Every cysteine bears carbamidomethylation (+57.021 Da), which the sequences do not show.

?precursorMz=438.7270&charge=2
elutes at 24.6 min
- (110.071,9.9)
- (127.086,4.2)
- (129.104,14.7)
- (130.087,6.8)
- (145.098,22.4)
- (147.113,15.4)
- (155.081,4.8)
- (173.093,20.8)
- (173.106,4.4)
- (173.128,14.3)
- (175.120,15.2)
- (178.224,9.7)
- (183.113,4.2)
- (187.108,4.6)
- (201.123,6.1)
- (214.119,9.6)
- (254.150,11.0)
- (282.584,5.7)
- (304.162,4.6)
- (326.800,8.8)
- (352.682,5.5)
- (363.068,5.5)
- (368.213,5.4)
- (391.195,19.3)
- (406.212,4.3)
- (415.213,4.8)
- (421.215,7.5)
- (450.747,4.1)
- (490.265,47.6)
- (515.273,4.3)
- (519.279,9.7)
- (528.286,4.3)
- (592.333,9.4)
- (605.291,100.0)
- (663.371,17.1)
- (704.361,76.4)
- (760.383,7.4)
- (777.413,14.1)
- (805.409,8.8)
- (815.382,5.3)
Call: ATVDVSER
How sure: 0.99
PTMs: none; Elemental formula: C35H61N11O15; Precursor error: +5.2 ppm; Intensity explained: 66%; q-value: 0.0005; Neutral mass: 875.439 Da
Peaks accounted for:
145.098  a2
155.081  b2-H2O
173.093  b2
173.128  TV-CO internal
175.120  y1
183.113  TV-H2O internal
187.108  VS internal
201.123  TV internal
254.150  b3-H2O
304.162  y2
352.682  y6++
391.195  y3
490.265  y4
605.291  y5
704.361  y6
805.409  y7

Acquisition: The sample was digested using trypsin. Fragmentation: HCD; instrument: Orbitrap Fusion Lumos.